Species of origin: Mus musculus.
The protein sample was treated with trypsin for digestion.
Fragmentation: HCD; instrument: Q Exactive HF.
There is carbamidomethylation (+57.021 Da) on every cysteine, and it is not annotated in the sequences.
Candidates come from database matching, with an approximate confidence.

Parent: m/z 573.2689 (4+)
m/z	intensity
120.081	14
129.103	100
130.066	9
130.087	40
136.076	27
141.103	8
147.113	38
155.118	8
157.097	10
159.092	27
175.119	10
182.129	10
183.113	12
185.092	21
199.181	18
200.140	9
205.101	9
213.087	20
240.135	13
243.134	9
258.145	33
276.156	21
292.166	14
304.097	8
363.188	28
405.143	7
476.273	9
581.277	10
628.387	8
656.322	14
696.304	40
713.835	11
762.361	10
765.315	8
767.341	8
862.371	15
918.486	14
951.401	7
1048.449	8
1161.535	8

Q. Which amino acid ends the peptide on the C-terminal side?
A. Lysine, symbol K.

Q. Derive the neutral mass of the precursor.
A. 2289.046 Da, where the mass equals 4 times (m/z − 1.00728).

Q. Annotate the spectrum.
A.
- y(1)-H2O, 129.103
- y(1)-NH3, 130.087
- immonium Y, 136.076
- y(1), 147.113
- immonium W, 159.092
- PD-CO internal, 185.092
- PD internal, 213.087
- y(2)-H2O, 258.145
- y(2), 276.156
- b(2), 292.166
- MGD internal, 304.097
- y(3), 363.188
- TMGD internal, 405.143
- y(4), 476.273
- b(5), 581.277
- y(10)(2+), 656.322
- b(6), 696.304
- y(11)(2+), 713.835
- y(12)(2+), 762.361
- b(7), 767.341

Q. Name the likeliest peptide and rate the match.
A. KYTMGDAPDYDRSQWLSEK
Confidence: almost certain, 99%

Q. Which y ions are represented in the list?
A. y1, y2, y3, y4, y10, y11 and y12.

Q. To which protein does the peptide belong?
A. Glutathione S-transferase Mu 2 (Gstm2, P15626), residues 32 to 50; number of other genes with the same peptide: 1.

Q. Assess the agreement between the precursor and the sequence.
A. The calculated m/z is 573.2666, so the error is +4.1 ppm.

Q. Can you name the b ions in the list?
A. b2, b5, b6 and b7.